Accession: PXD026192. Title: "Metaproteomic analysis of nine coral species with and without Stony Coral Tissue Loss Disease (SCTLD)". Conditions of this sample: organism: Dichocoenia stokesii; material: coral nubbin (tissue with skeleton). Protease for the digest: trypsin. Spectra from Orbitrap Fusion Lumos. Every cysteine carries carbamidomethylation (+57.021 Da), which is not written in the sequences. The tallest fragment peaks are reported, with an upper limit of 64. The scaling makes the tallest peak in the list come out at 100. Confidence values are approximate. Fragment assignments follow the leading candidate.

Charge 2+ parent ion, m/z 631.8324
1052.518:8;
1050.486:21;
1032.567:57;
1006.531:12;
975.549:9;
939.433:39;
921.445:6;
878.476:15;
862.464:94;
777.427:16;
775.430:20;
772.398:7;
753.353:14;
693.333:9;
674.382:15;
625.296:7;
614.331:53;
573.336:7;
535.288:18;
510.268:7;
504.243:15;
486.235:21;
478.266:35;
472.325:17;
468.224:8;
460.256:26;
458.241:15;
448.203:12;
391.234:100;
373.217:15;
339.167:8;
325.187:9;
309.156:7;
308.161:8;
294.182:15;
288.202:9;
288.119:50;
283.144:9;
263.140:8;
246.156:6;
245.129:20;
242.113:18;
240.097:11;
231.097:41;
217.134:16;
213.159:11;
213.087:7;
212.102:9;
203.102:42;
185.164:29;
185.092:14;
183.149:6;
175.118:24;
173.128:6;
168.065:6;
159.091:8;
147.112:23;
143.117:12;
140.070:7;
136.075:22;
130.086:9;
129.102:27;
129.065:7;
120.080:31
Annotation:
175.118 → y1
246.156 → y2
472.325 → y4
674.382 → y6
775.430 → y7
862.464 → y8
975.549 → y9
1032.567 → y10
231.097 → b2
288.119 → b3
213.087 → b2-H2O
203.102 → a2
Putative peptide: TEGISTSDLIAR
Confidence: 0.99
Other contenders: none
Error: -0.9 ppm; Matched intensity: 31%; Cleavages seen: 8 of 11; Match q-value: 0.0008; Observed mass: 1261.650 Da